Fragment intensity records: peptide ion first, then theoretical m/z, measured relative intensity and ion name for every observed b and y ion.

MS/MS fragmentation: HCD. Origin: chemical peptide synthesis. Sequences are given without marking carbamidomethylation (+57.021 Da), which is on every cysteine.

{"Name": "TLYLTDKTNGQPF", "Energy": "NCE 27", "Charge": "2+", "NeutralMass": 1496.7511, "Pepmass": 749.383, "peakList": [[215.139, 19, "b2"], [263.139, 100, "y2"], [378.202, 17, "b3"], [491.286, 3, "b4"], [707.361, 2, "b6"], [791.405, 2, "y7"], [906.432, 6, "y8"], [936.504, 2, "b8"], [1007.479, 13, "y9"], [1050.547, 2, "b9"], [1107.568, 2, "b10"], [1120.563, 6, "y10"], [1235.627, 18, "b11"], [1283.627, 6, "y11"]]}

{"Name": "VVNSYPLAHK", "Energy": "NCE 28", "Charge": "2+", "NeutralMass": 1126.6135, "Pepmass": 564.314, "peakList": [[147.113, 10, "y1"], [199.144, 36, "b2"], [284.172, 9, "y2"], [313.187, 10, "b3"], [355.209, 5, "y3"], [400.219, 5, "b4"], [465.246, 20, "y8^2+"], [514.780, 14, "y9^2+"], [563.282, 2, "b5"], [565.346, 47, "y5"], [728.409, 21, "y6"], [815.441, 29, "y7"], [929.484, 100, "y8"], [1028.552, 7, "y9"]]}

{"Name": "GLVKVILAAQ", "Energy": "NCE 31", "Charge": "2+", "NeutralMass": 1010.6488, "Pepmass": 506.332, "peakList": [[147.076, 100, "y1"], [171.113, 6, "b2"], [218.114, 45, "y2"], [270.181, 4, "b3"], [289.151, 7, "y3"], [398.276, 8, "b4"], [402.235, 4, "y4"], [497.345, 11, "b5"], [610.429, 21, "b6"], [723.513, 15, "b7"], [742.482, 4, "y7"], [794.550, 29, "b8"], [865.587, 11, "b9"]]}

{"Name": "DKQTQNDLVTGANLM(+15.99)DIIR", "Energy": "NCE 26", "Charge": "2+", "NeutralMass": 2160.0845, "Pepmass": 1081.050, "peakList": [[175.119, 25, "y1"], [830.364, 25, "b7"], [1018.535, 50, "y9"], [1023.536, 50, "y18^2+"], [1042.516, 50, "b9"], [1119.583, 100, "y10"], [1218.651, 25, "y11"]]}

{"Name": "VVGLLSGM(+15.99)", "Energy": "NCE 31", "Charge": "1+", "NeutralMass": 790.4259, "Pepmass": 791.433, "peakList": [[166.053, 15, "y1"], [199.144, 8, "b2"], [223.075, 24, "y2"], [256.166, 25, "b3"], [310.107, 66, "y3"], [369.250, 85, "b4"], [423.191, 100, "y4"], [482.334, 68, "b5"], [536.275, 16, "y5"], [569.366, 20, "b6"], [593.296, 69, "y6"], [626.387, 18, "b7"], [692.365, 8, "y7"]]}

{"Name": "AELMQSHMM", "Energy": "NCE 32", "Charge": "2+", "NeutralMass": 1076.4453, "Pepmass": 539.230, "peakList": [[150.058, 6, "y1"], [201.087, 100, "b2"], [281.099, 5, "y2"], [314.171, 26, "b3"], [317.128, 2, "y5^2+"], [382.648, 3, "y6^2+"], [418.158, 34, "y3"], [505.190, 30, "y4"], [633.248, 27, "y5"], [764.289, 43, "y6"], [797.361, 2, "b7"], [877.373, 29, "y7"], [1006.415, 2, "y8"]]}

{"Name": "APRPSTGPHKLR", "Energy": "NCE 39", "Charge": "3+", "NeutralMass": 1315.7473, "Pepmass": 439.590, "peakList": [[169.097, 5, "b2"], [175.119, 51, "y1"], [277.182, 40, "y4^2+"], [288.203, 34, "y2"], [325.198, 14, "b3"], [325.708, 21, "y5^2+"], [334.180, 4, "b7^2+"], [354.219, 11, "y6^2+"], [382.706, 4, "b8^2+"], [404.743, 6, "y7^2+"], [416.298, 87, "y3"], [448.259, 7, "y8^2+"], [451.236, 3, "b9^2+"], [496.785, 23, "y9^2+"], [509.283, 11, "b5"], [515.283, 8, "b10^2+"], [553.357, 71, "y4"], [574.836, 4, "y10^2+"], [650.410, 14, "y5"], [667.352, 100, "b7"], [707.431, 11, "y6"], [764.405, 4, "b8"], [895.511, 5, "y8"], [901.464, 5, "b9"], [992.564, 9, "y9"]]}

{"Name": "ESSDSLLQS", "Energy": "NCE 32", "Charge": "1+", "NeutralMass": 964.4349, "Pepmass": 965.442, "peakList": [[217.082, 54, "b2"], [234.108, 53, "y2"], [347.193, 19, "y3"], [419.141, 40, "b4"], [506.173, 56, "b5"], [619.257, 100, "b6"], [732.341, 32, "b7"]]}

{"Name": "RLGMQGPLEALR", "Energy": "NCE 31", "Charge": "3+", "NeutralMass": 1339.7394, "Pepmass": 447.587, "peakList": [[175.119, 21, "y1"], [229.631, 1, "b4^2+"], [270.192, 2, "b2"], [288.203, 9, "y2"], [293.660, 7, "b5^2+"], [322.171, 10, "b6^2+"], [327.214, 26, "b3"], [349.713, 36, "y6^2+"], [359.240, 44, "y3"], [370.697, 3, "b7^2+"], [378.224, 3, "y7^2+"], [458.254, 63, "b4"], [488.283, 100, "y4"], [586.313, 27, "b5"], [601.367, 72, "y5"], [643.334, 92, "b6"], [698.420, 47, "y6"], [755.441, 46, "y7"], [853.471, 4, "b8"], [883.500, 2, "y8"]]}

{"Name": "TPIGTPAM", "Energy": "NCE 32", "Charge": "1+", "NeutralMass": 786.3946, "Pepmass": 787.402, "peakList": [[150.058, 2, "y1"], [199.108, 31, "b2"], [221.095, 11, "y2"], [312.192, 22, "b3"], [318.148, 100, "y3"], [369.213, 53, "b4"], [419.196, 12, "y4"], [470.261, 42, "b5"], [476.217, 3, "y5"], [589.301, 2, "y6"], [638.351, 3, "b7"], [686.354, 7, "y7"]]}